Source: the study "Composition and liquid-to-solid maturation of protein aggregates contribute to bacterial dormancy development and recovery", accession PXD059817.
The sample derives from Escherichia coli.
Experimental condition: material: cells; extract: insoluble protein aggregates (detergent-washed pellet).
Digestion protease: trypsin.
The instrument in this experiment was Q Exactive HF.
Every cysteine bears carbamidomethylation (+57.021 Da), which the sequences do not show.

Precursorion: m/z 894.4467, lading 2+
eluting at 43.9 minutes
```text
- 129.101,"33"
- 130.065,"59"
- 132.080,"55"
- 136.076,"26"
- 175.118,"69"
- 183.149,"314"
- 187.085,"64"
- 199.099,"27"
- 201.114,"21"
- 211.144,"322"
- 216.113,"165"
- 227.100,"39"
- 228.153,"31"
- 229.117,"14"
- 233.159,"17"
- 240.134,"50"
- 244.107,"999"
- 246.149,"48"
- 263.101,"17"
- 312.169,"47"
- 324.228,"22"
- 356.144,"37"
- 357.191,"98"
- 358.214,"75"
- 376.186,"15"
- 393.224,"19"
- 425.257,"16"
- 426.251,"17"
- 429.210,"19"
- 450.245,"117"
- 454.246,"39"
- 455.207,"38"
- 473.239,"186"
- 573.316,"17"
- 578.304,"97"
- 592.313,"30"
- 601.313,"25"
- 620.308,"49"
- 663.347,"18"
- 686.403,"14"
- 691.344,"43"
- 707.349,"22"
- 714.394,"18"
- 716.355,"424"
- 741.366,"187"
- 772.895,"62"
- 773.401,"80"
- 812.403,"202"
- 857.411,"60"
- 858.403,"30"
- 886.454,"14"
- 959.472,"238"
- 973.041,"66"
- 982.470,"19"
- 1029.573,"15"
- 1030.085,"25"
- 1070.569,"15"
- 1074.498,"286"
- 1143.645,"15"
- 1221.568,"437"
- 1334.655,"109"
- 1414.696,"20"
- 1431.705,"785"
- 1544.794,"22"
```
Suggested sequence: GWLPLFDFAYQGFAR
Confidence: firm
Other possibilities: none
Mods: none
Chemical formula: C89H118N20O20
Monoisotopic mass: 1786.8831 Da
Precursor mass error: -2.4 ppm
Intensity explained: 85%
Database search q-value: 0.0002
Organism: Escherichia coli
Neutral mass: 1786.879 Da
Explained peaks:
- 136.08: Y immonium
- 175.12: y1
- 183.15: LP-CO internal
- 211.14: LP internal
- 216.11: a2
- 244.11: b2
- 263.10: FD internal
- 324.23: LPL internal
- 357.19: b3
- 358.21: PLF internal
- 376.19: LFD internal
- 393.22: y3
- 426.25: a4
- 450.25: y4
- 454.25: b4
- 473.24: PLFD internal
- 578.30: y5
- 620.31: PLFDF internal
- 686.40: a6
- 691.34: PLFDFA internal
- 707.35: y12-H2O++
- 714.39: b6
- 716.36: y12++
- 741.37: y6
- 772.90: y13++
- 773.40: y13++ 13C
- 812.40: y7
- 959.47: y8
- 1074.50: y9
- 1221.57: y10
- 1334.66: y11
- 1431.71: y12
- 1544.79: y13